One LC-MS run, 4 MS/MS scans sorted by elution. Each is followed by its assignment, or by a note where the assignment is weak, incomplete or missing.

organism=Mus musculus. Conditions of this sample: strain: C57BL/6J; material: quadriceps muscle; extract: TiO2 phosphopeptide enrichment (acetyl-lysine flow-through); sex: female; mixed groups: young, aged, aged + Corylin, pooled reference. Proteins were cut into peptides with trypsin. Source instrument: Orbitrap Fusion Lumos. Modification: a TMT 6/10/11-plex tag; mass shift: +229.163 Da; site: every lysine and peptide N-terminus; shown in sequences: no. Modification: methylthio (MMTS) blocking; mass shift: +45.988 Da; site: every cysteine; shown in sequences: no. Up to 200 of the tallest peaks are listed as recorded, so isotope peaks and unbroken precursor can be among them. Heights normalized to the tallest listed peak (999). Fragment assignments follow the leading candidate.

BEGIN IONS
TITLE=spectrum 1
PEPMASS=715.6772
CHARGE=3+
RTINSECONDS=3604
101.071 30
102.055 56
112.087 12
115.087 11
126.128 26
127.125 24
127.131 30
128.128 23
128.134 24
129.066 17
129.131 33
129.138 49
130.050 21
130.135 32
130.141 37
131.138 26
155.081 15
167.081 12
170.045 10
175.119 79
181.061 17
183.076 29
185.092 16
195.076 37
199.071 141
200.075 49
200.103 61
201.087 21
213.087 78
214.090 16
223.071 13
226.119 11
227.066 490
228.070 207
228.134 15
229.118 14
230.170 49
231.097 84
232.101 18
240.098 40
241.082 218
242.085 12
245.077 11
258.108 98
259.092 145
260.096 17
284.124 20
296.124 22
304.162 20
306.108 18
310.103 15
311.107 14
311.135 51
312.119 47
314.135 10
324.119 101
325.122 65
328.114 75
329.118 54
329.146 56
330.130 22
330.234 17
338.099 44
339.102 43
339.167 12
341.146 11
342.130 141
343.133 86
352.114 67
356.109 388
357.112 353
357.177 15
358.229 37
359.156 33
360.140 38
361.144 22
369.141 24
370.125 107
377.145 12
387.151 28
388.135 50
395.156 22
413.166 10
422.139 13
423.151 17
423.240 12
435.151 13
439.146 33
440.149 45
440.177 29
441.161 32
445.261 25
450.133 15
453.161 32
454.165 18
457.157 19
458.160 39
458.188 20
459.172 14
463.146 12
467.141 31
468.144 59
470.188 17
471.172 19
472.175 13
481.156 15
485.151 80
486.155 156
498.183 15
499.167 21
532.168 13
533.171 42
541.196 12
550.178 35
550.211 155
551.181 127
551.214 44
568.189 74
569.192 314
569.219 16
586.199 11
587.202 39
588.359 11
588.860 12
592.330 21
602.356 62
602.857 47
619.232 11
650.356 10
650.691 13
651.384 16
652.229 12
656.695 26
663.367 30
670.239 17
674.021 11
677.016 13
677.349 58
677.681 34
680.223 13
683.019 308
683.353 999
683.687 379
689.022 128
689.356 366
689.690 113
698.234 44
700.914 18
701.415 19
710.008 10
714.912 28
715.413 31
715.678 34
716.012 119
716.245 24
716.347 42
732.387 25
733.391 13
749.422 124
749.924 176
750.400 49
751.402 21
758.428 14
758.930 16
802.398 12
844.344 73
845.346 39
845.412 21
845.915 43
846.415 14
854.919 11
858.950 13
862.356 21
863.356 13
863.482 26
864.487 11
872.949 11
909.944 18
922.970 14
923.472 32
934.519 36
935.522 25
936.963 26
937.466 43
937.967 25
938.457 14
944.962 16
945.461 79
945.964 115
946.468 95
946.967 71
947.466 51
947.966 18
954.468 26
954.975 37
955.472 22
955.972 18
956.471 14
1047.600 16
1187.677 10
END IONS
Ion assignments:
175.12	y(1) +R
304.16	y(2) +E
453.16	y(3) +C
550.21	y(4) +P
358.23	b(1) +Q
445.26	b(2) +S
592.33	b(3) +F
663.37	b(4) +A
750.40	b(5) +S
863.48	b(6) +L
934.52	b(7) +A
1047.60	b(8) +L
602.36	b(9)^2+ +R
435.15	y(3)-H2O
619.23	y(5)-H3PO4
844.34	y(7)-H3PO4
463.15	y(7)-NH3^2+
541.20	y(8)-NH3^2+
845.41	y(15)-H3PO4^2+
732.39	b(5)-H2O
749.42	b(12)-H3PO4^2+
936.96	b(15)-H3PO4^2+
330.23	a(1)
683.02	p-H3PO4^3+
710.01	p-NH3^3+
715.68	p^3+
101.07	Q immonium
102.06	E immonium
112.09	R-NH3 immonium
230.17	tag ion
126.13	reporter ion
127.13	reporter ion
127.13	reporter ion
128.13	reporter ion
128.13	reporter ion
129.13	reporter ion
129.14	reporter ion
130.14	reporter ion
130.14	reporter ion
131.14	reporter ion
454.17	y(3) isotope
551.21	y(4) isotope
602.86	b(9)^2+ isotope
733.39	b(5)-H2O isotope
749.92	b(12)-H3PO4^2+ isotope
751.40	b(5) isotope
845.35	y(7)-H3PO4 isotope
864.49	b(6) isotope
935.52	b(7) isotope
937.47	b(15)-H3PO4^2+ isotope
937.97	b(15)-H3PO4^2+ 2nd isotope
Assignment: QSFASLALRPQS[+79.9663]PCER [0.99]

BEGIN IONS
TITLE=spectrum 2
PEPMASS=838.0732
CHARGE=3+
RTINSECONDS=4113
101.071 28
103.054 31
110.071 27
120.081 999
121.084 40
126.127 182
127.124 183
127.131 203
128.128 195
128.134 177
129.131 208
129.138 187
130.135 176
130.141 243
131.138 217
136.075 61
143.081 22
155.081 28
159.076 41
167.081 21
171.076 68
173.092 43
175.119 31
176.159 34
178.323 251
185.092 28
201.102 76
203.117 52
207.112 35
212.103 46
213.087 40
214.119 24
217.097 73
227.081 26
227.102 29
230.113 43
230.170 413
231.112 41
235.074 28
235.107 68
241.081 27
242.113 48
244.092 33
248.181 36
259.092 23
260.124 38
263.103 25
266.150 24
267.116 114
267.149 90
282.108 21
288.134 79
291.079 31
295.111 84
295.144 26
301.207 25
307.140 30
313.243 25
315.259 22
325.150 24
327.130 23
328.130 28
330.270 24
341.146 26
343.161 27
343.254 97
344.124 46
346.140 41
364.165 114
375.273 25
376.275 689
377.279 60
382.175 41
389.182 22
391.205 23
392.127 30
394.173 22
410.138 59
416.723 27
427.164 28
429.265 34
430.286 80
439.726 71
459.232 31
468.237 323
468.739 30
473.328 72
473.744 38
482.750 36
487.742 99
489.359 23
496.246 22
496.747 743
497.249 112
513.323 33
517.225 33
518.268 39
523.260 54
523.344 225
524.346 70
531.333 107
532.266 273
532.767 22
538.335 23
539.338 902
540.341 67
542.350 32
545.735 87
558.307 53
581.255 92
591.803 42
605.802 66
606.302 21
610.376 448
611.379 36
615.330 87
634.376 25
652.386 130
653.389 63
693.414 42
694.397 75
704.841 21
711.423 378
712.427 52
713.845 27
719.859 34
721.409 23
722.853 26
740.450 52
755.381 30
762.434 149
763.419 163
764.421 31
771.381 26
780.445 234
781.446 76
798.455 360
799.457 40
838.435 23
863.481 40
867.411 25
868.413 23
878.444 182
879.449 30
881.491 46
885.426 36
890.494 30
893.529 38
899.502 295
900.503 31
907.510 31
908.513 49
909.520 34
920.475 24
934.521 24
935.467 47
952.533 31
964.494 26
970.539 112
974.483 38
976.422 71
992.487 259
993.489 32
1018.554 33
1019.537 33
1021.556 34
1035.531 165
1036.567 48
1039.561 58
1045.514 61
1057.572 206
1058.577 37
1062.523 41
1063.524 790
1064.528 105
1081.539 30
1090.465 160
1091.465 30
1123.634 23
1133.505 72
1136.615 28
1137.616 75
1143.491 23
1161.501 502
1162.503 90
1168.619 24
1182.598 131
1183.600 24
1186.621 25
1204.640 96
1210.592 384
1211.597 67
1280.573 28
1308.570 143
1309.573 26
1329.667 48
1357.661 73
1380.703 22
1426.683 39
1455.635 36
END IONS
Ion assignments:
376.28	y(1) +K
539.34	y(2) +Y
610.38	y(3) +A
711.42	y(4) +T
798.46	y(5) +S
899.50	y(6) +T
970.54	y(7) +A
1057.57	y(8) +S
1204.64	y(9) +F
343.25	b(1) +L
430.29	b(2) +S
531.33	b(3) +T
694.40	b(4) +Y
976.42	b(6) +S[+79.9663]D
1090.47	b(8) +GG
1161.50	b(9) +A
1308.57	b(10) +F
1455.64	b(11) +F
693.41	y(4)-H2O
780.45	y(5)-H2O
881.49	y(6)-H2O
952.53	y(7)-H2O
1039.56	y(8)-H2O
1186.62	y(9)-H2O
513.32	b(3)-H2O
763.42	b(5)-H3PO4
878.44	b(6)-H3PO4
935.47	b(7)-H3PO4
992.49	b(8)-H3PO4
1063.52	b(9)-H3PO4
1143.49	b(9)-H2O
1210.59	b(10)-H3PO4
1357.66	b(11)-H3PO4
315.26	a(1)
1133.51	a(9)
1280.57	a(10)
155.08	internal-AT-H2O
159.08	internal-SA
173.09	internal-AT
207.11	internal-FS-CO
217.10	internal-FS-H2O
235.11	internal-FS
242.11	internal-SAT-H2O
260.12	internal-SAT
267.15	internal-FF-CO
295.14	internal-FF
364.17	internal-FFS-H2O
382.18	internal-FFS
120.08	F immonium
136.08	Y immonium
230.17	tag ion
126.13	reporter ion
127.12	reporter ion
127.13	reporter ion
128.13	reporter ion
128.13	reporter ion
129.13	reporter ion
129.14	reporter ion
130.14	reporter ion
130.14	reporter ion
131.14	reporter ion
121.08	F immonium isotope
377.28	y(1) isotope
540.34	y(2) isotope
611.38	y(3) isotope
712.43	y(4) isotope
764.42	b(5)-H3PO4 isotope
781.45	y(5)-H2O isotope
799.46	y(5) isotope
879.45	b(6)-H3PO4 isotope
900.50	y(6) isotope
993.49	b(8)-H3PO4 isotope
1058.58	y(8) isotope
1064.53	b(9)-H3PO4 isotope
1091.47	b(8) isotope
1162.50	b(9) isotope
1211.60	b(10)-H3PO4 isotope
1309.57	b(10) isotope
Assignment: LSTYS[+79.9663]DGGAFFSATSTAYK [0.98]

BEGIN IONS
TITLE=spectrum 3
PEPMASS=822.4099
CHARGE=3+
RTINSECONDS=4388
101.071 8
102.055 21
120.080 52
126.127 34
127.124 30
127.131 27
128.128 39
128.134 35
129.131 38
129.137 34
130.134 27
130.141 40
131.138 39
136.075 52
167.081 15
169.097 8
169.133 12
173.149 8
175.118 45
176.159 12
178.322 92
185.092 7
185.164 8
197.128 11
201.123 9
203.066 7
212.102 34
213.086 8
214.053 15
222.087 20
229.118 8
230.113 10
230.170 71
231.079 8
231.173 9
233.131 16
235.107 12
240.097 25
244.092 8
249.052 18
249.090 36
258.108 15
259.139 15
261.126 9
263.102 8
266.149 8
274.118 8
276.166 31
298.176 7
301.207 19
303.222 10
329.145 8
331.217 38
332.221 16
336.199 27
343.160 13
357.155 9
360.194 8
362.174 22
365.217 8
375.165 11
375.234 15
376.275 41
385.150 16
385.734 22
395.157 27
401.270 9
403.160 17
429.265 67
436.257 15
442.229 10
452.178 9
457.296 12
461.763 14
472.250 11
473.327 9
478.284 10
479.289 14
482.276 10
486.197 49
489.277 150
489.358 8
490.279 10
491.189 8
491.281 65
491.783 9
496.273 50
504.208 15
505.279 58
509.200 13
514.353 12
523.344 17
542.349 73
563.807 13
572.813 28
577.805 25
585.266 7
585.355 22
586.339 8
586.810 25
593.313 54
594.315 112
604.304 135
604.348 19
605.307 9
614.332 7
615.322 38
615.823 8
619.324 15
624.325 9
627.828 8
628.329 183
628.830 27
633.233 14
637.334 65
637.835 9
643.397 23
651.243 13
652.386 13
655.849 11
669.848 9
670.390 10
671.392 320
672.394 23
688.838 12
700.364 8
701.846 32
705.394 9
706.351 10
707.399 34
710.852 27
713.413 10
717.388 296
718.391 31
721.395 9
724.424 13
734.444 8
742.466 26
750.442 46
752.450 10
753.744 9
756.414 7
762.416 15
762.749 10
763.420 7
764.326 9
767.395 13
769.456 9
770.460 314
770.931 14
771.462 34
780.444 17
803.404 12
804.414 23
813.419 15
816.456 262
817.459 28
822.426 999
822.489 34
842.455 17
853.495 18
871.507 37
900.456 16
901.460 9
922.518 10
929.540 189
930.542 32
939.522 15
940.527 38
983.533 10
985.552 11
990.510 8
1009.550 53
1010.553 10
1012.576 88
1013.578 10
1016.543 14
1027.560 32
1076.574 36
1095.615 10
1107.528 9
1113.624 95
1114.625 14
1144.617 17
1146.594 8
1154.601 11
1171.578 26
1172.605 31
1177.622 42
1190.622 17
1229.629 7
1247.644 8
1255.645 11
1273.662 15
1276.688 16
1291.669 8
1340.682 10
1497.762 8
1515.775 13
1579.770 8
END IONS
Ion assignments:
175.12	y(1) +R
276.17	y(2) +T
375.23	y(3) +V
489.28	y(4) +N
604.30	y(5) +D
717.39	y(6) +I
816.46	y(7) +V
929.54	y(8) +L
1076.57	y(9) +M[+15.9949]
1177.62	y(10) +T
1340.68	y(11) +Y
301.21	b(1) +A
429.27	b(2) +Q
542.35	b(3) +I
671.39	b(4) +E
770.46	b(5) +V
871.51	b(6) +T
259.14	y(2)-NH3
472.25	y(4)-NH3
700.36	y(6)-NH3
1012.58	y(9)-CH4SO
1113.62	y(10)-CH4SO
1276.69	y(11)-CH4SO
752.45	b(5)-H2O
853.50	b(6)-H2O
940.53	b(7)-H3PO4
1027.56	b(8)-H3PO4
1107.53	b(8)-H2O
1190.62	b(9)-H3PO4
1291.67	b(10)-H3PO4
401.27	a(2)
514.35	a(3)
643.40	a(4)
742.47	a(5)
201.12	internal-VT
229.12	internal-EV
231.08	internal-TM[+15.9949]-H2O
233.13	internal-M[+15.9949]L-CO
249.09	internal-TM[+15.9949]
261.13	internal-M[+15.9949]L
329.15	internal-DNV
343.16	internal-IDN
360.19	internal-M[+15.9949]LV
362.17	internal-TM[+15.9949]L
442.23	internal-VIDN
101.07	Q immonium
102.06	E immonium
136.08	Y immonium
230.17	tag ion
126.13	reporter ion
127.12	reporter ion
127.13	reporter ion
128.13	reporter ion
128.13	reporter ion
129.13	reporter ion
129.14	reporter ion
130.13	reporter ion
130.14	reporter ion
131.14	reporter ion
231.17	tag ion isotope
490.28	y(4) isotope
605.31	y(5) isotope
672.39	b(4) isotope
718.39	y(6) isotope
771.46	b(5) isotope
817.46	y(7) isotope
930.54	y(8) isotope
1013.58	y(9)-CH4SO isotope
1114.63	y(10)-CH4SO isotope
Assignment: AQIEVTS[+79.9663]SYTM[+15.9949]LVIDNVTR [0.60]; AQIEVTSS[+79.9663]YTM[+15.9949]LVIDNVTR [0.40]

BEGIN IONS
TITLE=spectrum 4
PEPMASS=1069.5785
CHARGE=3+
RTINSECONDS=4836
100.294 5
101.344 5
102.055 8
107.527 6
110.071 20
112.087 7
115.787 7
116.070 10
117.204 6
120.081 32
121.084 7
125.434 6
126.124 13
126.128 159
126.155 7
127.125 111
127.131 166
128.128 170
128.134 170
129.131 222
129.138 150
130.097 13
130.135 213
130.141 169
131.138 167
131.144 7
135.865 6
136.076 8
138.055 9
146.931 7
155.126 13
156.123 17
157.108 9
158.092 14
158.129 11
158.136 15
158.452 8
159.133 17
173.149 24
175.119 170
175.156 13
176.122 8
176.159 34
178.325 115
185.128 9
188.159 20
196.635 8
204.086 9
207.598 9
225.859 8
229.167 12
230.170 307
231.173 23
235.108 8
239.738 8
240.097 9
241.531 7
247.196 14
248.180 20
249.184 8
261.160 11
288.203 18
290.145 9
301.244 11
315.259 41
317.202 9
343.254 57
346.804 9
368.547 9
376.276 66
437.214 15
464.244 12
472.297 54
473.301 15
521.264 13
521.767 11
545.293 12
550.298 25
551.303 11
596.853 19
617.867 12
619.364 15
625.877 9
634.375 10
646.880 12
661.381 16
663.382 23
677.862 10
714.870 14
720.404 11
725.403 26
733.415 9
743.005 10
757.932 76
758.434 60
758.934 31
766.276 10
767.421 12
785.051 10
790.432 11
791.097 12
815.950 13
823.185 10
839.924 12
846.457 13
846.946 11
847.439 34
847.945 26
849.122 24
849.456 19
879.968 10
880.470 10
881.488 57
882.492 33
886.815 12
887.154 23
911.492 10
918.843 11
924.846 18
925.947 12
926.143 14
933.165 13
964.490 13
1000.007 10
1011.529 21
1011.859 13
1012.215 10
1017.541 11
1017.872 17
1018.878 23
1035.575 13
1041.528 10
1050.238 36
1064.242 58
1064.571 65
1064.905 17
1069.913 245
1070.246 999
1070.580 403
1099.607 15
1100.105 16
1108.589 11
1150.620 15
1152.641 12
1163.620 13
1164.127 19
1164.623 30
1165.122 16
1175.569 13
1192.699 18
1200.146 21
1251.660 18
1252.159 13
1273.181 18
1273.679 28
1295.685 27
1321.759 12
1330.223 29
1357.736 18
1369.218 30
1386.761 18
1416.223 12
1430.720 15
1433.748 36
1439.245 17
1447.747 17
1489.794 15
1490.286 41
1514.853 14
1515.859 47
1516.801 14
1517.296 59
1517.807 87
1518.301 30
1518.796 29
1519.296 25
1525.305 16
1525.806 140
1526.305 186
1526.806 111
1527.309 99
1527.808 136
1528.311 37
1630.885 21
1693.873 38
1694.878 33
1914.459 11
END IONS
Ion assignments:
175.12	y(1) +R
290.15	y(2) +D
437.21	y(3) +F
550.30	y(4) +L
663.38	y(5) +L
881.49	y(7) +AF
1514.85	y(10) +FKE
757.93	y(10)^2+
879.97	y(12)^2+ +ED
343.25	b(1) +I
472.30	b(2) +E
619.36	b(3) +F
1192.70	b(6) +SKE
596.85	b(6)^2+
846.95	b(10)^2+
1163.62	b(13)^2+ +FKE
1516.80	b(19)^2+
157.11	y(1)-H2O
158.09	y(1)-NH3
315.26	a(1)
634.38	internal-FKE
102.06	E immonium
112.09	R-NH3 immonium
120.08	F immonium
230.17	tag ion
126.12	reporter ion
126.13	reporter ion
127.13	reporter ion
127.13	reporter ion
128.13	reporter ion
128.13	reporter ion
129.13	reporter ion
129.14	reporter ion
130.14	reporter ion
130.14	reporter ion
131.14	reporter ion
131.14	reporter ion
121.08	F immonium isotope
176.12	y(1) isotope
231.17	tag ion isotope
473.30	b(2) isotope
551.30	y(4) isotope
758.43	y(10)^2+ isotope
758.93	y(10)^2+ 2nd isotope
880.47	y(12)^2+ isotope
882.49	y(7) isotope
1164.13	b(13)^2+ isotope
1164.62	b(13)^2+ 2nd isotope
1165.12	b(13)^2+ 3rd isotope
Assignment: IEFSKEQQEDFKEAFLLFDR [0.99]